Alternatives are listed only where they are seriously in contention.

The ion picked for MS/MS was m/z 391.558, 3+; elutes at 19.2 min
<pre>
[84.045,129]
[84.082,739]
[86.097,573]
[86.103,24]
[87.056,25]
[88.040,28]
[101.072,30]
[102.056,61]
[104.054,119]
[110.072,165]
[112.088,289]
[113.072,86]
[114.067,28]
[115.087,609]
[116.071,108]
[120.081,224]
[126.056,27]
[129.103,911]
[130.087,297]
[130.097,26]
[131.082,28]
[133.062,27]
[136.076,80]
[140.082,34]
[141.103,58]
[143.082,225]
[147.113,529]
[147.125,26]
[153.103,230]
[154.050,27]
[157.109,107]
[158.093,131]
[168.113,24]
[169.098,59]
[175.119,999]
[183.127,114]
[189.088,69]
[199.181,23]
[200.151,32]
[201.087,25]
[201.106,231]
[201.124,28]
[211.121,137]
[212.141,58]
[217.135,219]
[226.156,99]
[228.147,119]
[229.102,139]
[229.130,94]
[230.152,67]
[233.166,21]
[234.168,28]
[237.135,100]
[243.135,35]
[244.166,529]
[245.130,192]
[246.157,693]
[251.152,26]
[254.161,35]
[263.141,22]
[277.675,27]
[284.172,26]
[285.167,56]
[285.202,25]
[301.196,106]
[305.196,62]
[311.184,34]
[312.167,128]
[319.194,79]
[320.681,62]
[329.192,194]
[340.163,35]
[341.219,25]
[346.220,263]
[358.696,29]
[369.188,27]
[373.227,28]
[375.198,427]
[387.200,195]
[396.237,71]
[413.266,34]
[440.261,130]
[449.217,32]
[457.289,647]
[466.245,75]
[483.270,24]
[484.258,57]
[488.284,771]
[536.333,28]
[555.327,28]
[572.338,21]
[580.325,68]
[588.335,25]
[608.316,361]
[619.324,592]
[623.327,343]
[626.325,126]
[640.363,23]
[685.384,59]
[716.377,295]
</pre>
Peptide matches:
- RATKPMIEAR	0.99
Molecular formula: C49H89N17O14S
Theoretical neutral mass: 1171.6496 Da
Backbone bonds with an ion: 8 of 9
From protein: Stearoyl-CoA desaturase 5 (SCD5, Q86SK9)
Protein positions: 312-321
Species: Homo sapiens
Marked peaks:
175.119 → y1
488.284 → y4
84.082 → imm K-NH3
246.157 → y2
457.289 → b4
619.324 → y5
86.097 → imm L/I
375.198 → y3
716.377 → y6
112.088 → imm R-NH3
201.106 → internal-PM-CO
217.135 → internal-MI-CO
329.192 → b3
245.130 → internal-MI
229.102 → internal-PM
211.121 → b2-NH3
158.093 → y1-NH3
440.261 → b4-NH3
84.045 → imm E-H2O
312.167 → b3-NH3
104.054 → imm M
228.147 → b2
157.109 → y1-H2O
301.196 → a3
226.156 → internal-KP
229.130 → y2-NH3
230.152 → internal-TK
102.056 → imm E
685.384 → b6
212.141 → internal-TK-H2O
243.135 → internal-IE
311.184 → b3-H2O
200.151 → a2
358.696 → y6 2+
536.333 → b5-H2O
277.675 → b5 2+
201.087 → internal-EA

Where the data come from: Biological source: Homo sapiens. Experimental condition: material: cell line; strain: OVCAR3. The peptides come from proteins digested with trypsin. Method used for fragmentation: HCD.